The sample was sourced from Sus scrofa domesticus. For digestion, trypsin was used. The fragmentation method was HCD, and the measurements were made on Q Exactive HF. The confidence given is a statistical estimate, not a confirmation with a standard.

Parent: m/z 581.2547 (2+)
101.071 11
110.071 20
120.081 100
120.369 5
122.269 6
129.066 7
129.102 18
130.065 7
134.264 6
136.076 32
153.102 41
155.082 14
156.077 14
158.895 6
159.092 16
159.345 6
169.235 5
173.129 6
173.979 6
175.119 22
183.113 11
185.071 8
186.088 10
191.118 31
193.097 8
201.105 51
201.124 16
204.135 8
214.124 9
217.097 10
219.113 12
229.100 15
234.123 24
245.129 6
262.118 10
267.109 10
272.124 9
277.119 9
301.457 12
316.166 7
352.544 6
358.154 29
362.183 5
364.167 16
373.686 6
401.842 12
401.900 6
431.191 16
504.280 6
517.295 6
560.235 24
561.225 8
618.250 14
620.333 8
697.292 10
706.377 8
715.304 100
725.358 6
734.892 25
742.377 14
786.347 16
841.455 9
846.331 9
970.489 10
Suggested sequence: AFPMPGFEEH
Match confidence: 0.99
Mods: none
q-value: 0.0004
Order not shown by the fragments: A1-F2, F7-E9
Explained peaks:
  110.07 H immonium
  120.08 F immonium
  155.08 internal PG
  156.08 y1
  191.12 a2
  201.11 b2-H2O
  219.11 b2
  229.10 internal PM
  245.13 internal FP
  267.11 y2-H2O
  277.12 internal FE
  316.17 b3
  358.15 y6(2+)
  431.19 internal PGFE
  560.24 internal PGFEE
  561.23 y4
  618.25 y5
  697.29 y6-H2O
  715.30 y6
  846.33 y7